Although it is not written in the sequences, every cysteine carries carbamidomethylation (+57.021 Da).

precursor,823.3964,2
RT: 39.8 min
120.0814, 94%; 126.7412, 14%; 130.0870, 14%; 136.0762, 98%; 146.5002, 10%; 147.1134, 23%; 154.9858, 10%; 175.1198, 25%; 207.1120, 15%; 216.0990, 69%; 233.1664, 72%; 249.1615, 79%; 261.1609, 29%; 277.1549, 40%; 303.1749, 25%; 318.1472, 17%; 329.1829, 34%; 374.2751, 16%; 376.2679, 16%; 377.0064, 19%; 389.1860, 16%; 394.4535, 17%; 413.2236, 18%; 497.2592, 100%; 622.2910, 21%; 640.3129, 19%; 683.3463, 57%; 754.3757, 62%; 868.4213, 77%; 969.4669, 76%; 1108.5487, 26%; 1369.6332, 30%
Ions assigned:
y4: 497.2592
imm(Y): 136.0762
a2: 249.1615
y7: 868.4213
y8: 969.4669
int. TN: 216.0990
y6: 754.3757
y5: 683.3463
b2: 277.1549
y12: 1369.6332
y1: 175.1198
y2: 303.1749
Top candidate: YLASNQTNAWGHQR, near certain, 99%
Modifications: none | Chemical formula: C71H104N24O22 | Calculated monoisotopic mass: 1644.7757 Da | Matched intensity: 60% | Cleavages seen: 8 of 13 | Protein match: Amine oxidase [copper-containing] 2 (AOC2, O75106) | Residues: 584-597 | Neutral mass: 1644.778 Da

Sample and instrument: The specimen is from Homo sapiens. Note that fragmentation was by HCD.